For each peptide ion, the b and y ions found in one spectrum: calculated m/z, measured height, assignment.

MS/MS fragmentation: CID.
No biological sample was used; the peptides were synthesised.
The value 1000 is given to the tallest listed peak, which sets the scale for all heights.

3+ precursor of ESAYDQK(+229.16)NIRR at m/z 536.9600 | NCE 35
mz=175.119 int=228 [y1+]
mz=222.656 int=35 [y3++]
mz=279.677 int=70 [y4++]
mz=288.119 int=35 [b3+]
mz=331.220 int=70 [y2+]
mz=444.304 int=193 [y3+]
mz=451.182 int=70 [b4+]
mz=458.306 int=140 [y5++]
mz=522.335 int=1000 [y6++]
mz=526.267 int=439 [b7++]
mz=558.347 int=53 [y4+]
mz=566.209 int=88 [b5+]
mz=579.849 int=70 [y7++]
mz=583.288 int=18 [b8++]
mz=639.830 int=18 [b9++]
mz=661.381 int=88 [y8++]
mz=694.268 int=35 [b6+]
mz=696.899 int=70 [y9++]
mz=717.881 int=368 [b10++]
mz=740.415 int=70 [y10++]
mz=915.605 int=18 [y5+]

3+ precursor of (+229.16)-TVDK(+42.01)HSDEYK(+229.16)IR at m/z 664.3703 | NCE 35
mz=288.203 int=30 [y2+]
mz=323.234 int=20 [y3++]
mz=331.218 int=50 [b1+]
mz=404.766 int=210 [y4++]
mz=426.742 int=60 [b5++]
mz=430.286 int=50 [b2+]
mz=469.287 int=780 [y5++]
mz=470.258 int=110 [b6++]
mz=526.801 int=60 [y6++]
mz=527.772 int=110 [b7++]
mz=545.313 int=650 [b3+]
mz=570.317 int=110 [y7++]
mz=592.293 int=80 [b8++]
mz=638.846 int=430 [y8++]
mz=645.461 int=80 [y3+]
mz=673.825 int=30 [b9++]
mz=715.419 int=180 [b4+]
mz=723.899 int=1000 [y9++]
mz=781.412 int=140 [y10++]
mz=808.524 int=90 [y4+]
mz=830.946 int=140 [y11++]
mz=852.478 int=200 [b5+]
mz=908.996 int=300 [b11++]
mz=937.567 int=70 [y5+]
mz=939.510 int=30 [b6+]
mz=1052.594 int=450 [y6+]
mz=1054.537 int=270 [b7+]
mz=1139.626 int=80 [y7+]
mz=1183.579 int=40 [b8+]

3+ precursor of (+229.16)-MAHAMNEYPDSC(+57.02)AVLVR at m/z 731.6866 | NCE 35
mz=274.187 int=20 [y2+]
mz=285.157 int=40 [b3++]
mz=320.676 int=80 [b4++]
mz=359.207 int=30 [y6++]
mz=361.211 int=10 [b1+]
mz=386.196 int=50 [b5++]
mz=387.271 int=50 [y3+]
mz=402.723 int=10 [y7++]
mz=432.248 int=40 [b2+]
mz=443.217 int=180 [b6++]
mz=486.340 int=160 [y4+]
mz=507.739 int=760 [b7++]
mz=508.763 int=310 [y9++]
mz=557.377 int=310 [y5+]
mz=569.307 int=80 [b3+]
mz=589.270 int=1000 [b8++]
mz=590.295 int=230 [y10++]
mz=637.797 int=90 [b9++]
mz=640.344 int=90 [b4+]
mz=654.816 int=240 [y11++]
mz=695.310 int=180 [b10++]
mz=711.838 int=140 [y12++]
mz=717.408 int=140 [y6+]
mz=771.384 int=120 [b5+]
mz=777.358 int=50 [y13++]
mz=804.440 int=110 [y7+]
mz=812.877 int=20 [y14++]
mz=818.841 int=20 [b12++]
mz=854.360 int=40 [b13++]
mz=881.406 int=20 [y15++]
mz=885.427 int=80 [b6+]
mz=903.894 int=50 [b14++]
mz=916.925 int=30 [y16++]
mz=919.467 int=80 [y8+]
mz=960.436 int=40 [b15++]
mz=1009.970 int=70 [b16++]
mz=1014.470 int=50 [b7+]
mz=1016.519 int=780 [y9+]
mz=1177.533 int=100 [b8+]
mz=1179.583 int=130 [y10+]
mz=1308.625 int=70 [y11+]

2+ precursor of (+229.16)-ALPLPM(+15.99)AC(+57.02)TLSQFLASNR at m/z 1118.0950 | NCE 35
mz=376.194 int=200 [y3+]
mz=414.291 int=1000 [b2+]
mz=624.428 int=800 [b4+]
mz=806.385 int=600 [y14++]
mz=862.927 int=200 [y15++]
mz=911.453 int=200 [y16++]
mz=922.474 int=200 [y8+]
mz=1035.558 int=400 [y9+]
mz=1099.584 int=800 [b8+]
mz=1611.762 int=800 [y14+]
mz=1821.899 int=800 [y16+]

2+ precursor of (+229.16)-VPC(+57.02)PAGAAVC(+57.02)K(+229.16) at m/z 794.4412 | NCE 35
mz=329.239 int=300 [b1+]
mz=376.276 int=60 [y1+]
mz=426.291 int=20 [b2+]
mz=501.784 int=120 [y8++]
mz=536.306 int=130 [y2+]
mz=581.799 int=30 [y9++]
mz=586.322 int=60 [b3+]
mz=630.326 int=270 [y10++]
mz=635.375 int=80 [y3+]
mz=706.412 int=110 [y4+]
mz=754.412 int=110 [b5+]
mz=777.449 int=90 [y5+]
mz=811.433 int=10 [b6+]
mz=834.471 int=110 [y6+]
mz=882.471 int=30 [b7+]
mz=905.508 int=20 [y7+]
mz=953.508 int=40 [b8+]
mz=1002.560 int=340 [y8+]
mz=1052.576 int=40 [b9+]
mz=1162.591 int=30 [y9+]
mz=1212.607 int=30 [b10+]
mz=1259.644 int=1000 [y10+]

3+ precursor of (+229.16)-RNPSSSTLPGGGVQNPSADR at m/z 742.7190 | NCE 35
mz=250.661 int=20 [b2++]
mz=273.138 int=20 [y5++]
mz=290.146 int=10 [y2+]
mz=361.183 int=20 [y3+]
mz=386.271 int=40 [b1+]
mz=429.735 int=60 [b6++]
mz=443.723 int=30 [y8++]
mz=448.215 int=30 [y4+]
mz=472.233 int=20 [y9++]
mz=480.259 int=440 [b7++]
mz=500.314 int=110 [b2+]
mz=529.255 int=20 [y11++]
mz=536.801 int=630 [b8++]
mz=545.268 int=220 [y5+]
mz=577.781 int=1000 [y12++]
mz=585.327 int=100 [b9++]
mz=613.838 int=120 [b10++]
mz=634.323 int=110 [y13++]
mz=642.349 int=100 [b11++]
mz=659.311 int=140 [y6+]
mz=670.860 int=120 [b12++]
mz=684.399 int=20 [b4+]
mz=684.847 int=20 [y14++]
mz=720.394 int=200 [b13++]
mz=728.363 int=180 [y15++]
mz=771.431 int=30 [b5+]
mz=784.423 int=150 [b14++]
mz=787.369 int=150 [y7+]
mz=815.395 int=10 [y17++]
mz=841.445 int=260 [b15++]
mz=858.463 int=10 [b6+]
mz=863.921 int=10 [y18++]
mz=886.438 int=40 [y8+]
mz=889.971 int=20 [b16++]
mz=933.487 int=20 [b17++]
mz=943.459 int=90 [y9+]
mz=959.511 int=90 [b7+]
mz=969.006 int=10 [b18++]
mz=1000.481 int=100 [y10+]
mz=1026.519 int=400 [b19++]
mz=1057.502 int=140 [y11+]
mz=1072.595 int=460 [b8+]
mz=1154.555 int=770 [y12+]
mz=1267.639 int=10 [y13+]
mz=1283.691 int=10 [b11+]
mz=1439.780 int=20 [b13+]
mz=1726.835 int=20 [y18+]

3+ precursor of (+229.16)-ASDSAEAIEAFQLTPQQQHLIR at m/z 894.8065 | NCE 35
mz=288.203 int=40 [y2+]
mz=388.239 int=20 [b2+]
mz=401.287 int=70 [y3+]
mz=461.764 int=20 [y7++]
mz=503.266 int=80 [b3+]
mz=510.291 int=230 [y8++]
mz=538.346 int=120 [y4+]
mz=560.815 int=190 [y9++]
mz=590.298 int=80 [b4+]
mz=617.357 int=90 [y10++]
mz=661.335 int=240 [b5+]
mz=666.405 int=80 [y5+]
mz=681.386 int=60 [y11++]
mz=754.920 int=110 [y12++]
mz=790.378 int=310 [b6+]
mz=794.463 int=150 [y6+]
mz=854.960 int=80 [y14++]
mz=861.415 int=460 [b7+]
mz=911.502 int=10 [y15++]
mz=922.522 int=70 [y7+]
mz=947.021 int=30 [y16++]
mz=974.499 int=260 [b8+]
mz=1011.542 int=10 [y17++]
mz=1019.574 int=1000 [y8+]
mz=1047.061 int=10 [y18++]
mz=1090.577 int=90 [y19++]
mz=1103.542 int=190 [b9+]
mz=1120.622 int=480 [y9+]
mz=1141.566 int=120 [b19++]
mz=1148.090 int=20 [y20++]
mz=1174.579 int=220 [b10+]
mz=1191.606 int=30 [y21++]
mz=1198.108 int=90 [b20++]
mz=1233.706 int=220 [y10+]
mz=1254.650 int=290 [b21++]
mz=1321.647 int=120 [b11+]
mz=1361.765 int=80 [y11+]
mz=1449.706 int=60 [b12+]
mz=1508.833 int=50 [y12+]
mz=1562.790 int=70 [b13+]
mz=1663.838 int=80 [b14+]
mz=1708.913 int=10 [y14+]

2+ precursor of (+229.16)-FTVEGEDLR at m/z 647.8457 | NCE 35
mz=288.203 int=760 [y2+]
mz=377.239 int=40 [b1+]
mz=403.230 int=40 [y3+]
mz=478.286 int=30 [b2+]
mz=532.273 int=10 [y4+]
mz=577.355 int=70 [b3+]
mz=589.294 int=130 [y5+]
mz=706.397 int=160 [b4+]
mz=718.337 int=30 [y6+]
mz=763.419 int=50 [b5+]
mz=817.405 int=20 [y7+]
mz=892.461 int=80 [b6+]
mz=918.453 int=50 [y8+]
mz=1007.488 int=1000 [b7+]
mz=1120.572 int=30 [b8+]